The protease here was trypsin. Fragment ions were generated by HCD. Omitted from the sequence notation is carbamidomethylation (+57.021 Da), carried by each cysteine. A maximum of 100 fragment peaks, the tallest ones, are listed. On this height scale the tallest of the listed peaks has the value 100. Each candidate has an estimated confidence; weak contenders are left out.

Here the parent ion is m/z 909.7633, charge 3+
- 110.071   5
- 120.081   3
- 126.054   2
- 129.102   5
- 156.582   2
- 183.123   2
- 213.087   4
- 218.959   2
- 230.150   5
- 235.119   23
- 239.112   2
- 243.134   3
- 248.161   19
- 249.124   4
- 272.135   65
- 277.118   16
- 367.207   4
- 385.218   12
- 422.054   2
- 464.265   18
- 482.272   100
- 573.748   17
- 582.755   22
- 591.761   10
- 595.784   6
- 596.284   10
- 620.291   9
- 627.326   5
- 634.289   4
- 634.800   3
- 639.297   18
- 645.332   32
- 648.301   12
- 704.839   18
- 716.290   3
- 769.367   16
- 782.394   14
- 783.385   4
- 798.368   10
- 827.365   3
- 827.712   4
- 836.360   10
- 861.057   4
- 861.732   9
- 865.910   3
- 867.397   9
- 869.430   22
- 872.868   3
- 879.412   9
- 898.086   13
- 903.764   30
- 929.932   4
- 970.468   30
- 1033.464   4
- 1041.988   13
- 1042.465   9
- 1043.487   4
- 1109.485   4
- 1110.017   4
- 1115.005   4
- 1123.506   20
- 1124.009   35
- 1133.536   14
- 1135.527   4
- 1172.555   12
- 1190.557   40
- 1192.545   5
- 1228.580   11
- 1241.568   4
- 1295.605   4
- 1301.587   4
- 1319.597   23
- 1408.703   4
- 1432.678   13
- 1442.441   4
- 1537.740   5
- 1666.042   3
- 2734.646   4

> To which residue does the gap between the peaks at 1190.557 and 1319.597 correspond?
The step is 129.040; glutamate (E) has residue mass 129.043 and matches it.

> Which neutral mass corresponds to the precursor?
Computed: 2726.268 Da. Method: (m/z − 1.00728) × 3.

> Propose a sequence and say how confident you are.
  RDPNHSEGSTTLLEGYTSHYPHTK [0.99]

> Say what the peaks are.
110.071: immonium H; 129.102: y1-H2O; 213.087: DP internal; 230.150: y2-H2O; 235.119: PH internal; 239.112: HT internal; 243.134: LE internal; 248.161: y2; 272.135: b2; 367.207: y3-H2O; 385.218: y3; 464.265: y4-H2O; 482.272: y4; 582.755: b11-H2O^2; 591.761: b11^2; 595.784: y10^2; 620.291: b5; 627.326: y5-H2O; 639.297: b12-H2O^2; 645.332: y5; 648.301: b12^2; 704.839: b13^2; 769.367: b14^2; 782.394: y6; 836.360: b7; 865.910: y15-NH3^2; 869.430: y7; 879.412: b16^2; 903.764: parent-H2O^3; 929.932: b17^2; 970.468: y8; 1033.464: b19-NH3^2; 1041.988: b19^2; 1115.005: b20-NH3^2; 1123.506: b20^2; 1124.009: b20^2+i; 1133.536: y9; 1172.555: y10-H2O; 1190.557: y10; 1228.580: y22^2; 1295.605: b12; 1301.587: y11-H2O; 1319.597: y11; 1432.678: y12; 1537.740: b14

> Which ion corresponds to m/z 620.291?
Identity of m/z 620.291: b5 - the first 5 residues (RDPNH), charge 1+.